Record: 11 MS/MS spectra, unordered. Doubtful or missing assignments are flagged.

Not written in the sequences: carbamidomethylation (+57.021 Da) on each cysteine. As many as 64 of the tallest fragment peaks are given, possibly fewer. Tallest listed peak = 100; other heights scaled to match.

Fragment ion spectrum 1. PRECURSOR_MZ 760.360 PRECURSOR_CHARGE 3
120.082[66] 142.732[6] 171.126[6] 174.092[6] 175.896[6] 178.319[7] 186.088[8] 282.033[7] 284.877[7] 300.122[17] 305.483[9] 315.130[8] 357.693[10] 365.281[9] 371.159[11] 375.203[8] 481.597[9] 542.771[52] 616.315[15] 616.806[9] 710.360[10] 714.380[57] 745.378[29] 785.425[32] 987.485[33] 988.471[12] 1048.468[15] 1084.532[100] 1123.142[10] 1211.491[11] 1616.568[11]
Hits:
1. LPDGSSFTN[Deamidated]QFPSDAPLEEAR - weak
2. LPDGSSFTNQ[Deamidated]FPSDAPLEEAR - very weak
The fragments leave the site open.
Neutral mass: 2278.058 Da
Assignments under the best match:
m/z 375.203: y3
m/z 714.380: y6
m/z 357.693: y6^2
m/z 785.425: y7
m/z 987.485: y9
m/z 1084.532: y10
m/z 542.771: y10^2
m/z 616.315: y11^2
m/z 1048.468: b10
m/z 300.122: int PSD
m/z 371.159: int PSDA
m/z 120.082: immonium F

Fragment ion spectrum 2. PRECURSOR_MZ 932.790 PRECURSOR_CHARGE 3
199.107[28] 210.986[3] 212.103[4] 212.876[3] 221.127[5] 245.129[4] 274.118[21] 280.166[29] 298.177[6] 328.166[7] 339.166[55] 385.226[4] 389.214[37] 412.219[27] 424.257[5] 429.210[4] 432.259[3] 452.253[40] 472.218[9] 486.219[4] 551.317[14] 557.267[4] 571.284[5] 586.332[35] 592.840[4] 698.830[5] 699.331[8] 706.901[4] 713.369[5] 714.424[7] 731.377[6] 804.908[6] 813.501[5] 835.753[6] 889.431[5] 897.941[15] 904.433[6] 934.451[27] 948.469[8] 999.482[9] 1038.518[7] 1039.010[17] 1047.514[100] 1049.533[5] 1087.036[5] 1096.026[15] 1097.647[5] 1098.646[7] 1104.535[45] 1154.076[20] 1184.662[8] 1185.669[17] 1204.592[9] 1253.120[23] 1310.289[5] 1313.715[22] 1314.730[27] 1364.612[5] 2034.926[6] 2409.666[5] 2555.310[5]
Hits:
1. [Carbamyl]-TFPTVNPTTGEVIGHVAEGDRADVDR - strong
Mods: carbamylation on the N-terminus; Neutral mass: 2795.348 Da
Assignments:
m/z 389.214: y3
m/z 731.377: y6
m/z 698.830: y13^2
m/z 804.908: y15^2
m/z 897.941: y17^2
m/z 948.469: y18^2
m/z 1047.514: y20^2
m/z 1104.535: y21^2
m/z 1154.076: y22^2
m/z 1253.120: y24^2
m/z 835.753: y24^3
m/z 557.267: y5-H2O
m/z 713.369: y6-H2O
m/z 889.431: y17-NH3^2
m/z 1038.518: y20-H2O^2
m/z 1039.010: y20-NH3^2
m/z 1096.026: y21-NH3^2
m/z 274.118: b2-H2O
m/z 472.218: b4-H2O
m/z 571.284: b5-H2O
m/z 199.107: int PT
m/z 212.103: int NP
m/z 245.129: int FP
m/z 280.166: int PTV-H2O
m/z 298.177: int PTV
m/z 412.219: int PTVN
m/z 486.219: int PTTGE
m/z 699.331: y13^2 isotope

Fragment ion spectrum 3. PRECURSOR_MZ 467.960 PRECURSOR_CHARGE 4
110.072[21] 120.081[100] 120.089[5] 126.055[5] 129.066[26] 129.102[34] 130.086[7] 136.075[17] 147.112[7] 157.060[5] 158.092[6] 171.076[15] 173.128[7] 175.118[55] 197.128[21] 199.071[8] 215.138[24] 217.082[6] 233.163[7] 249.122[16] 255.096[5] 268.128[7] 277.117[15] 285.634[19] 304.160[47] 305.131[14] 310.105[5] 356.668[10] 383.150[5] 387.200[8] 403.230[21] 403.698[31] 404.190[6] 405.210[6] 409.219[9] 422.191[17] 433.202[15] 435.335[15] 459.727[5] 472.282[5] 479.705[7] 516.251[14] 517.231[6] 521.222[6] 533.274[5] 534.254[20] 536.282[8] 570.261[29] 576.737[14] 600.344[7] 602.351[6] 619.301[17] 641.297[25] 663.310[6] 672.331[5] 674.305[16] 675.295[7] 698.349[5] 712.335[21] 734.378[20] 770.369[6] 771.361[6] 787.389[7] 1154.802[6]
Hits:
1. KFEEFQTDMAAHEER at M+1 - strong
Mods: none; Neutral mass: 1867.811 Da (M+1 peak)
Assignments:
m/z 175.118: y1
m/z 304.160: y2
m/z 433.202: y3
m/z 570.261: y4
m/z 285.634: y4^2
m/z 641.297: y5
m/z 712.335: y6
m/z 356.668: y6^2
m/z 422.191: y7^2
m/z 479.705: y8^2
m/z 405.210: b3
m/z 534.254: b4
m/z 158.092: y1-NH3
m/z 277.117: y4-NH3^2
m/z 521.222: y9-H2O^2
m/z 387.200: b3-H2O
m/z 517.231: b4-NH3
m/z 663.310: b5-H2O
m/z 199.071: int TD-H2O
m/z 217.082: int TD
m/z 110.072: immonium H
m/z 120.081: immonium F

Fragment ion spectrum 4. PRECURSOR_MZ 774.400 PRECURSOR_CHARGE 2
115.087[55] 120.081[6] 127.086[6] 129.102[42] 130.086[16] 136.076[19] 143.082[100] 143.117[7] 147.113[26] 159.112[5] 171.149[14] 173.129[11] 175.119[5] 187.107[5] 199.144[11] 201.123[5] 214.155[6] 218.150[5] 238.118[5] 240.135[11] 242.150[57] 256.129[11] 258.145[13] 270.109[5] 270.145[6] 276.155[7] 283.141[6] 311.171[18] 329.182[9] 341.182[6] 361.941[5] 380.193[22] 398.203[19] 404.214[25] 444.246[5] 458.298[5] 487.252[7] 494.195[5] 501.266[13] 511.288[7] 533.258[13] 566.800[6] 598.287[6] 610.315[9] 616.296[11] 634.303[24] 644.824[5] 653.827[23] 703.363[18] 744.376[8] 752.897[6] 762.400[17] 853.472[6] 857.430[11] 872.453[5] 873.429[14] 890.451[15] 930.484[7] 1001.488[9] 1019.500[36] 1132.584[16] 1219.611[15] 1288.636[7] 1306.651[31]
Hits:
1. [Carbamyl]-VVSSIEQKTEGAEK - very strong
Mods: carbamylation on the N-terminus; Neutral mass: 1546.785 Da
Assignments:
m/z 147.113: y1
m/z 276.155: y2
m/z 404.214: y4
m/z 533.258: y5
m/z 634.303: y6
m/z 762.400: y7
m/z 890.451: y8
m/z 1019.500: y9
m/z 1132.584: y10
m/z 566.800: y10^2
m/z 1219.611: y11
m/z 610.315: y11^2
m/z 1306.651: y12
m/z 653.827: y12^2
m/z 703.363: y13^2
m/z 143.082: b1
m/z 242.150: b2
m/z 329.182: b3
m/z 129.102: y1-H2O
m/z 130.086: y1-NH3
m/z 258.145: y2-H2O
m/z 616.296: y6-H2O
m/z 872.453: y8-H2O
m/z 873.429: y8-NH3
m/z 1001.488: y9-H2O
m/z 1288.636: y12-H2O
m/z 644.824: y12-H2O^2
m/z 311.171: b3-H2O
m/z 398.203: b4-H2O
m/z 511.288: b5-H2O
m/z 115.087: a1
m/z 214.155: a2
m/z 159.112: int VS-CO
m/z 173.129: int SI-CO
m/z 187.107: int VS
m/z 201.123: int SI
m/z 487.252: int EQKT

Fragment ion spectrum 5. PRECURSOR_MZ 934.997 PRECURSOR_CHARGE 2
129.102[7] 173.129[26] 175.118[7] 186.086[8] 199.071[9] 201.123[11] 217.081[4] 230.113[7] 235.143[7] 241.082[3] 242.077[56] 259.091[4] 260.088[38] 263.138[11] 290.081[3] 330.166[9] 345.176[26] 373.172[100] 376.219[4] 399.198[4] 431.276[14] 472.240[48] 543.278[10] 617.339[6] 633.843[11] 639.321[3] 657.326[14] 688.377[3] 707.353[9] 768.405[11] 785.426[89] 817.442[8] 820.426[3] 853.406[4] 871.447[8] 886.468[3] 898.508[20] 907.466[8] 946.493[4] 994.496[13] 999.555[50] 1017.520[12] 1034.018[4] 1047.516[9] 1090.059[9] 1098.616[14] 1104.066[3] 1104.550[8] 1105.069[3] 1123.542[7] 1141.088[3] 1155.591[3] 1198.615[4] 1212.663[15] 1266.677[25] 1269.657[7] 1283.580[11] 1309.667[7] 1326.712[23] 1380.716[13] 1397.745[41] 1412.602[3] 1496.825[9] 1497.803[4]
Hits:
1. [Carbamyl]-SELVANNVTLPAGEQRK - very strong
Mods: carbamylation on the N-terminus; Neutral mass: 1867.979 Da
Assignments:
m/z 431.276: y3
m/z 617.339: y5
m/z 688.377: y6
m/z 785.426: y7
m/z 898.508: y8
m/z 999.555: y9
m/z 1098.616: y10
m/z 1212.663: y11
m/z 1326.712: y12
m/z 1397.745: y13
m/z 1496.825: y14
m/z 260.088: b2
m/z 373.172: b3
m/z 472.240: b4
m/z 543.278: b5
m/z 657.326: b6
m/z 1309.667: b13
m/z 129.102: y1-H2O
m/z 768.405: y7-NH3
m/z 1380.716: y13-NH3
m/z 242.077: b2-H2O
m/z 639.321: b6-H2O
m/z 853.406: b8-NH3
m/z 345.176: a3
m/z 173.129: int VT-CO
m/z 186.086: int AN
m/z 201.123: int VT
m/z 399.198: int VANN

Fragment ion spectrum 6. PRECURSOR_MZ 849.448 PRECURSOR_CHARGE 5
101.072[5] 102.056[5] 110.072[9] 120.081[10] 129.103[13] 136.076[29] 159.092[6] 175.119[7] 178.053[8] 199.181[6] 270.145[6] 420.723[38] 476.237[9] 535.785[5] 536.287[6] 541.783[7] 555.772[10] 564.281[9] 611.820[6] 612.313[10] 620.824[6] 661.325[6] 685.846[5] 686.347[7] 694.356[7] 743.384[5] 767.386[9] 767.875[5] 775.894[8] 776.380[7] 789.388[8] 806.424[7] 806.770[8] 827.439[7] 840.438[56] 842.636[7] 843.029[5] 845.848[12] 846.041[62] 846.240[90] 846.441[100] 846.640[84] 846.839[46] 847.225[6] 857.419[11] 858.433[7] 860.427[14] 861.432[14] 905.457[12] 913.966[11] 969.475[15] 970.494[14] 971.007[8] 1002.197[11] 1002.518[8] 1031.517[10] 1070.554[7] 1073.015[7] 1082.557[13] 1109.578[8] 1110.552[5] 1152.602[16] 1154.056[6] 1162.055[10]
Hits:
1. QAKEERTFHIFYYLLSGAGEHLKTDLLLEPYNKYR - strong
Mods: none; Neutral mass: 4242.204 Da
Assignments:
m/z 175.119: y1
m/z 743.384: y5
m/z 840.438: y6
m/z 420.723: y6^2
m/z 969.475: y7
m/z 1082.557: y8
m/z 541.783: y8^2
m/z 1152.602: y20^2
m/z 806.424: y21^3
m/z 564.281: b9^2
m/z 620.824: b10^2
m/z 694.356: b11^2
m/z 775.894: b12^2
m/z 857.419: b13^2
m/z 913.966: b14^2
m/z 970.494: b15^2
m/z 476.237: y7-H2O^2
m/z 555.772: b9-NH3^2
m/z 611.820: b10-H2O^2
m/z 612.313: b10-NH3^2
m/z 685.846: b11-NH3^2
m/z 767.386: b12-NH3^2
m/z 905.457: b14-NH3^2
m/z 101.072: a1
m/z 845.848: precursor-H2O^5
m/z 846.041: precursor-NH3^5
m/z 102.056: immonium E
m/z 110.072: immonium H
m/z 120.081: immonium F
m/z 136.076: immonium Y
m/z 686.347: b11-NH3^2 isotope
m/z 846.240: precursor-NH3^5 isotope
m/z 846.441: precursor-NH3^5 2nd isotope
m/z 846.640: precursor-NH3^5 3rd isotope

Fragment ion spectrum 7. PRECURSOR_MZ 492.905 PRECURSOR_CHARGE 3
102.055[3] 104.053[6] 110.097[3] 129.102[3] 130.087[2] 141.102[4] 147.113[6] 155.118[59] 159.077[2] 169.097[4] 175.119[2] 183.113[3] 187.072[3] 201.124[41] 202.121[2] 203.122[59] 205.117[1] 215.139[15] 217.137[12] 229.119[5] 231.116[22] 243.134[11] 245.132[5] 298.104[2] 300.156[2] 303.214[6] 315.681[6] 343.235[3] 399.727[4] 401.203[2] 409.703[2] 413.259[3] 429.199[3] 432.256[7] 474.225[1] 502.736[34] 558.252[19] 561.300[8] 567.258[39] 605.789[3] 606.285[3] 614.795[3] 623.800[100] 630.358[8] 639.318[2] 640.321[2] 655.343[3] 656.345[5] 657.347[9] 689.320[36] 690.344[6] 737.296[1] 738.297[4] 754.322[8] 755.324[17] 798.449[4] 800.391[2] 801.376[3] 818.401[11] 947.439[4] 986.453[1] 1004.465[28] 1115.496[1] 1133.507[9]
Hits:
1. VMLEGEQEEERK - very strong
Mods: none; Neutral mass: 1475.693 Da
Assignments:
m/z 147.113: y1
m/z 303.214: y2
m/z 432.256: y3
m/z 561.300: y4
m/z 690.344: y5
m/z 818.401: y6
m/z 409.703: y6^2
m/z 947.439: y7
m/z 474.225: y7^2
m/z 1004.465: y8
m/z 502.736: y8^2
m/z 1133.507: y9
m/z 567.258: y9^2
m/z 623.800: y10^2
m/z 689.320: y11^2
m/z 231.116: b2
m/z 129.102: y1-H2O
m/z 130.087: y1-NH3
m/z 800.391: y6-H2O
m/z 801.376: y6-NH3
m/z 986.453: y8-H2O
m/z 1115.496: y9-H2O
m/z 558.252: y9-H2O^2
m/z 614.795: y10-H2O^2
m/z 203.122: a2
m/z 159.077: int EG-CO
m/z 187.072: int EG
m/z 215.139: int LE-CO
m/z 217.137: int ML-CO
m/z 243.134: int LE
m/z 245.132: int ML
m/z 300.156: int LEG
m/z 429.199: int LEGE
m/z 102.055: immonium E
m/z 104.053: immonium M

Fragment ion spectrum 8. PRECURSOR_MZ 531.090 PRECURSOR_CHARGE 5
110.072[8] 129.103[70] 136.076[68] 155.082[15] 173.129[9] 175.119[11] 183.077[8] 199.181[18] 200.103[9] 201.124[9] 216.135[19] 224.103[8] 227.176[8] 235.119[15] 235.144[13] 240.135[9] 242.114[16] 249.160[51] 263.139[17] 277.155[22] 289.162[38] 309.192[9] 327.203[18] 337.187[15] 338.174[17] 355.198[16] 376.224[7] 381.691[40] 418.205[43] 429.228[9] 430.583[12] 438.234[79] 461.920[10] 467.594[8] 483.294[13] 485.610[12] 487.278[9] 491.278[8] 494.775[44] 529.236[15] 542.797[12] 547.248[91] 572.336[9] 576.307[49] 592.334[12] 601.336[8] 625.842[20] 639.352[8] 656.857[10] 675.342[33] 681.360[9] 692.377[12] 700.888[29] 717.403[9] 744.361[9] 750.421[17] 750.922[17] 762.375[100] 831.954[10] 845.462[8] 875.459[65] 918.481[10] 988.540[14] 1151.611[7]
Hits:
1. PGSIKPHQKVEAQVYILSKEEGGR at M+1 - strong
Mods: none; Neutral mass: 2650.414 Da (M+1 peak)
Assignments:
m/z 175.119: y1
m/z 289.162: y3
m/z 418.205: y4
m/z 547.248: y5
m/z 675.342: y6
m/z 338.174: y6^2
m/z 762.375: y7
m/z 381.691: y7^2
m/z 875.459: y8
m/z 438.234: y8^2
m/z 988.540: y9
m/z 494.775: y9^2
m/z 1151.611: y10
m/z 576.307: y10^2
m/z 625.842: y11^2
m/z 155.082: b2
m/z 242.114: b3
m/z 355.198: b4
m/z 483.294: b5
m/z 717.403: b7
m/z 845.462: b8
m/z 487.278: b9^2
m/z 601.336: b11^2
m/z 700.888: b13^2
m/z 467.594: b13^3
m/z 750.421: b14^2
m/z 831.954: b15^2
m/z 529.236: y5-H2O
m/z 744.361: y7-H2O
m/z 429.228: y8-H2O^2
m/z 681.360: y12-NH3^2
m/z 224.103: b3-H2O
m/z 337.187: b4-H2O
m/z 592.334: b11-H2O^2
m/z 692.377: b13-NH3^2
m/z 327.203: a4
m/z 173.129: int SI-CO
m/z 199.181: int IL-CO
m/z 200.103: int AQ
m/z 201.124: int SI
m/z 216.135: int SK
m/z 227.176: int IL
m/z 235.119: int PH
m/z 235.144: int VY-CO
m/z 249.160: int YI-CO
m/z 263.139: int VY
m/z 277.155: int YI
m/z 376.224: int VYI
m/z 110.072: immonium H
m/z 136.076: immonium Y
m/z 750.922: b14^2 isotope

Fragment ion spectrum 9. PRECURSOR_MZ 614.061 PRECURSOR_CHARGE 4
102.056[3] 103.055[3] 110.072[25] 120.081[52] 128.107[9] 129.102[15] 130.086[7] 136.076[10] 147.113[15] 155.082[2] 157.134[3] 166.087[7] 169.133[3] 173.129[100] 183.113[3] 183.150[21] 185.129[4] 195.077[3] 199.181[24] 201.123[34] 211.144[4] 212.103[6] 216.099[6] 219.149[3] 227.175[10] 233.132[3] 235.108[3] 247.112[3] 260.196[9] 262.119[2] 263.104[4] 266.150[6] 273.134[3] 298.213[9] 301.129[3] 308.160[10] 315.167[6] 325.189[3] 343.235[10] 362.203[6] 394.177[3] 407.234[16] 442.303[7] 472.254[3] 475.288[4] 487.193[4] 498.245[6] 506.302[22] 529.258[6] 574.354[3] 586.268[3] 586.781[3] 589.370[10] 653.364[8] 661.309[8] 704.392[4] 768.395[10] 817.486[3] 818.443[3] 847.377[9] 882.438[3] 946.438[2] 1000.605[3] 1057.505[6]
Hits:
1. SINPLGGFVHYGEVTNDFVM[Oxidation]LK - strong
Mods: oxidation on M20; Neutral mass: 2452.215 Da
Assignments:
m/z 147.113: y1
m/z 260.196: y2
m/z 407.234: y3
m/z 506.302: y4
m/z 653.364: y5
m/z 768.395: y6
m/z 882.438: y7
m/z 201.123: b2
m/z 315.167: b3
m/z 129.102: y1-H2O
m/z 130.086: y1-NH3
m/z 343.235: y3-CH4SO
m/z 442.303: y4-CH4SO
m/z 589.370: y5-CH4SO
m/z 818.443: y7-CH4SO
m/z 183.113: b2-H2O
m/z 173.129: a2
m/z 183.150: int PL-CO
m/z 211.144: int PL
m/z 212.103: int NP
m/z 216.099: int TN
m/z 235.108: int DF-CO
m/z 247.112: int VM[Oxidation]
m/z 262.119: int GGF
m/z 263.104: int DF
m/z 273.134: int HY-CO
m/z 301.129: int HY
m/z 325.189: int INP
m/z 394.177: int FVM[Oxidation]
m/z 472.254: int PLGGF
m/z 487.193: int HYGE
m/z 102.056: immonium E
m/z 110.072: immonium H
m/z 120.081: immonium F
m/z 136.076: immonium Y

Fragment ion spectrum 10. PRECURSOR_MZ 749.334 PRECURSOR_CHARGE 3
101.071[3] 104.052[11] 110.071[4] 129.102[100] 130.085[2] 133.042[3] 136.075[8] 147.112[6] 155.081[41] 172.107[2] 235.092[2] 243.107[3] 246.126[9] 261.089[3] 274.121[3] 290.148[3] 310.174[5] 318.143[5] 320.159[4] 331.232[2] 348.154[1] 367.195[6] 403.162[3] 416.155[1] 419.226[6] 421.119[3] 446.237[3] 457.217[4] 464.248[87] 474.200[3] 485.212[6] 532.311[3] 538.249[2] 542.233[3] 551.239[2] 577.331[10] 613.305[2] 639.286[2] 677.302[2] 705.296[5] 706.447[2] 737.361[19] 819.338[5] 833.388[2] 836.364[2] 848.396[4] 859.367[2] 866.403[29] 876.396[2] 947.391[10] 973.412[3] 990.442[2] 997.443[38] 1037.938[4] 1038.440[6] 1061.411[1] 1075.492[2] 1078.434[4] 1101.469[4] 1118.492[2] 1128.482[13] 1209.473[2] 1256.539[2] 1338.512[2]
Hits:
1. [Carbamyl]-KPSYHGYNQMMECLPGYK - very strong
Mods: carbamylation on the N-terminus; Neutral mass: 2244.980 Da
Assignments:
m/z 147.112: y1
m/z 310.174: y2
m/z 367.195: y3
m/z 464.248: y4
m/z 577.331: y5
m/z 737.361: y6
m/z 866.403: y7
m/z 997.443: y8
m/z 1128.482: y9
m/z 1256.539: y10
m/z 1037.938: y17^2
m/z 172.107: b1
m/z 876.396: b7
m/z 990.442: b8
m/z 1118.492: b9
m/z 129.102: y1-H2O
m/z 130.085: y1-NH3
m/z 446.237: y4-H2O
m/z 848.396: y7-H2O
m/z 639.286: b5-NH3
m/z 859.367: b7-NH3
m/z 973.412: b8-NH3
m/z 1101.469: b9-NH3
m/z 551.239: b9-NH3^2
m/z 155.081: int PG
m/z 243.107: int NQ
m/z 246.126: int CL-CO
m/z 261.089: int ME
m/z 274.121: int CL
m/z 318.143: int PGY
m/z 348.154: int PSY
m/z 403.162: int ECL
m/z 421.119: int MEC
m/z 485.212: int PSYH
m/z 542.233: int PSYHG
m/z 705.296: int PSYHGY
m/z 101.071: immonium Q
m/z 104.052: immonium M
m/z 110.071: immonium H
m/z 133.042: immonium C(cam)
m/z 136.075: immonium Y
m/z 1038.440: y17^2 isotope

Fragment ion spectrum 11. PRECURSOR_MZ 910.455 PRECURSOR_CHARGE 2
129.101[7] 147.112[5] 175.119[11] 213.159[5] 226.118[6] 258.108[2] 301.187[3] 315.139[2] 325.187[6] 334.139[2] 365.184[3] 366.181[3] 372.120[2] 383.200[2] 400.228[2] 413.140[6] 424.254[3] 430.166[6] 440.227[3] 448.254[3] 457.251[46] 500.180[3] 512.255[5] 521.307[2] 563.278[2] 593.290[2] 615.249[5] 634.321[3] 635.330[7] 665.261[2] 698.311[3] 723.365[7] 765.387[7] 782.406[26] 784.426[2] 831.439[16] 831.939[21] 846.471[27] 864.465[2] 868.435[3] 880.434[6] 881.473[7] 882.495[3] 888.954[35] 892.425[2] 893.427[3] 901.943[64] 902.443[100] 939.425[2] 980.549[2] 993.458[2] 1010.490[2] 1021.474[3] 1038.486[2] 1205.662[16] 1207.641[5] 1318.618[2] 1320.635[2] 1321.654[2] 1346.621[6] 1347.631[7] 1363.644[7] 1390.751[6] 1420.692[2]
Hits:
1. [Carbamyl]-DRDGQPQVVPVEGPQR - very strong
Mods: carbamylation on the N-terminus; Neutral mass: 1818.895 Da
Assignments:
m/z 175.119: y1
m/z 400.228: y3
m/z 457.251: y4
m/z 782.406: y7
m/z 881.473: y8
m/z 980.549: y9
m/z 1205.662: y11
m/z 1390.751: y13
m/z 831.439: y15^2
m/z 315.139: b2
m/z 430.166: b3
m/z 615.249: b5
m/z 939.425: b8
m/z 1038.486: b9
m/z 1363.644: b12
m/z 1420.692: b13
m/z 383.200: y3-NH3
m/z 440.227: y4-NH3
m/z 765.387: y7-NH3
m/z 864.465: y8-NH3
m/z 413.140: b3-NH3
m/z 1021.474: b9-NH3
m/z 1346.621: b12-NH3
m/z 901.943: precursor-NH3^2
m/z 226.118: int QP
m/z 325.187: int PQV
m/z 424.254: int PQVV
m/z 521.307: int PQVVP
m/z 831.939: y15^2 isotope
m/z 902.443: precursor-NH3^2 isotope
m/z 1347.631: b12-NH3 isotope

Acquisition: The sample analysed here came from Homo sapiens. Peptides were produced with trypsin as the protease. Fragmented by HCD.